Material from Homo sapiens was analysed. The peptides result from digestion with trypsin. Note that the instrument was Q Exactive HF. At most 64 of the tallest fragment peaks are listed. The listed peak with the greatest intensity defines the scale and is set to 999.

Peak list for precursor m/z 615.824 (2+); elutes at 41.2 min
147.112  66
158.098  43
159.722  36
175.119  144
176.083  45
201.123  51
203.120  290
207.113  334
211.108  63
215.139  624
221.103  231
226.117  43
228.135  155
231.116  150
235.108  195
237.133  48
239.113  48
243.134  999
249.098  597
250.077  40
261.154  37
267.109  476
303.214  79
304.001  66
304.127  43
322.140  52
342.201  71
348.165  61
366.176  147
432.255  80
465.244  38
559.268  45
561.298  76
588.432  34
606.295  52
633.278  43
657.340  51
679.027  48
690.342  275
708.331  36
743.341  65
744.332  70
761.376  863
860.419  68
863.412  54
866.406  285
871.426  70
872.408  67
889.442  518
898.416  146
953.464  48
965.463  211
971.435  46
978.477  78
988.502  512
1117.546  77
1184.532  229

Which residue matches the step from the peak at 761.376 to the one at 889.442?
Observed difference: 128.066. Matching residue: glutamine (Q). Residue mass: 128.059.

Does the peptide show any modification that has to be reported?
No modifications to list.

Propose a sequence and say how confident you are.
LEVQAEEERK, 0.99

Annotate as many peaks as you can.
y1 (147.11), a2 (215.14), internal VQ (228.14), b2 (243.13), y2 (303.21), b3 (342.20), y3 (432.26), y4 (561.30), y5 (690.34), y6 (761.38), y7-18 (871.43), y7-17 (872.41), y7 (889.44), y8 (988.50), y9 (1117.55)